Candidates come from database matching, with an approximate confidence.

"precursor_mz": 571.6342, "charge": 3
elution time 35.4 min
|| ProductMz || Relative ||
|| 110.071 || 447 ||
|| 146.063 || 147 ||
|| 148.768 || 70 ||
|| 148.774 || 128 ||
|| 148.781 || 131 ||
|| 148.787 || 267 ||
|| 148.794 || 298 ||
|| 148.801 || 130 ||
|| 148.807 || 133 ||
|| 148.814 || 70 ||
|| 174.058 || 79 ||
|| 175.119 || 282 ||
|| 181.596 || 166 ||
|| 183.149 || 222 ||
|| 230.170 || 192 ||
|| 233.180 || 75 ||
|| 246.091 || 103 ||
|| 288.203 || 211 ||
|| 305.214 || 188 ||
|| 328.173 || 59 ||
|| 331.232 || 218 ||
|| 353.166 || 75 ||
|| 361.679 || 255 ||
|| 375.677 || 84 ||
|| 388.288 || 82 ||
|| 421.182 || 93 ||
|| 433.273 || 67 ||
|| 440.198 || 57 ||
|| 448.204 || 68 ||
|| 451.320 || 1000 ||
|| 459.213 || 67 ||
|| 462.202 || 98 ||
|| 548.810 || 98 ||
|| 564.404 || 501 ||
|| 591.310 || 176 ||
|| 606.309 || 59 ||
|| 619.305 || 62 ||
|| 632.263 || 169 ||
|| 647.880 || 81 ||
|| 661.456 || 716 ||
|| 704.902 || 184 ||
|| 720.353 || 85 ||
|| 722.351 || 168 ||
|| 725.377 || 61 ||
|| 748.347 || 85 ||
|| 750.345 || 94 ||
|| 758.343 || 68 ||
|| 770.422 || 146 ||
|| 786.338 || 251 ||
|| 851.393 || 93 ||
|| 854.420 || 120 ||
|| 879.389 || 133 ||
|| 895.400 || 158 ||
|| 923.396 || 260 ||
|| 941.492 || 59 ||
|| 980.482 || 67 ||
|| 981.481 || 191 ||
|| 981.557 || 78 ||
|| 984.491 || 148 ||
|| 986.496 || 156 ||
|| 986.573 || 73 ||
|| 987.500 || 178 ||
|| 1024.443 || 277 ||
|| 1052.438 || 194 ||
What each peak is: y1 +K[+304.2071] = 451.320; y2 +L = 564.404; y3 +P = 661.456; y3²⁺ = 331.232; y9²⁺ = 647.880; y10²⁺ +N = 704.902; y11²⁺ +M = 770.422; b1 +[+42.0106]-M = 174.058; b5 = 632.263; b7 +PG = 786.338; b8 +H = 923.396; b8²⁺ = 462.202; b9 +E = 1052.438; a1 = 146.063; a7 = 758.343; a8 = 895.400; a9 = 1024.443; MN internal = 246.091; NGR internal = 328.173; PGHE internal = 421.182; MNGR internal = 459.213; H immonium = 110.071; intact tag = 305.214
Ranking:
1. [+42.0106]-MMNGRPGHEPLK[+304.2071]	99%
Elemental formula: C67[13C]7H122N20[15N]2O20S2; Mass error: -0.9 ppm; Share of listed intensity explained: 51%; Bond coverage: 9 of 11; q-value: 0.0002; Neutral mass: 1711.881 Da

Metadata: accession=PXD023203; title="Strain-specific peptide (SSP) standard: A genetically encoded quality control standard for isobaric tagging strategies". The sample under study is from Mus musculus. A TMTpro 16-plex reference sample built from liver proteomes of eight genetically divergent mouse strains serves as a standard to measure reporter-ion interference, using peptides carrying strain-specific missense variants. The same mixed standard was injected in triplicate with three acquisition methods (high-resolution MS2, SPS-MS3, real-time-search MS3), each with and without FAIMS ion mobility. Conditions of this sample: material: liver; mixed channels: liver from 8 mouse strains (129S1/SvImJ, A/J, C57BL/6J, CAST/EiJ, NOD/ShiLtJ, NZO/HlLtJ, PWK/PhJ, WSB/EiJ). Protease used: trypsin. Instrument used: Orbitrap Eclipse. Fragmentation used: HCD.